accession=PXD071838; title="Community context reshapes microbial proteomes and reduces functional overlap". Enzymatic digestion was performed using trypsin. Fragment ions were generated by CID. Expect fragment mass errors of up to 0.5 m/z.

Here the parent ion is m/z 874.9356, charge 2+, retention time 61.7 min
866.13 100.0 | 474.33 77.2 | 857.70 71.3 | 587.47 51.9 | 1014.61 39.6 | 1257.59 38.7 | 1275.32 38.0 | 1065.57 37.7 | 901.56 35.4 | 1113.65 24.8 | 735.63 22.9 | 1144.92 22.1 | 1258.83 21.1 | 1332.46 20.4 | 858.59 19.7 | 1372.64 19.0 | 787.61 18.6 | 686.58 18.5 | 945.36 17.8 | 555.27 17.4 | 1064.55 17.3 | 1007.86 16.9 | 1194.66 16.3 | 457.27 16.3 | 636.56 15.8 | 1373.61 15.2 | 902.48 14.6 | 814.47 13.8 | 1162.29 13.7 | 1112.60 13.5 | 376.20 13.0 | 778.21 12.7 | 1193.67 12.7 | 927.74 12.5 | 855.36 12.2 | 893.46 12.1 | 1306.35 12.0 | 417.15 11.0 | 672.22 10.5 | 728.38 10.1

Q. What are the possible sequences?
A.
* YDDNQVLNTVIGGNAR, 99%

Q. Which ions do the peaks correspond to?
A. 376.20 is b3-H2O, 417.15 is y4, 457.27 is y5-NH3, 474.33 is y5, 587.47 is y6, 686.58 is y7, 787.61 is y8, 866.13 is precursor-H2O^2, 901.56 is y9, 902.48 is y9+i, 945.36 is b8-NH3, 1014.61 is y10, 1113.65 is y11, 1257.59 is b11-H2O, 1372.64 is b13-NH3, 1373.61 is b13-NH3+i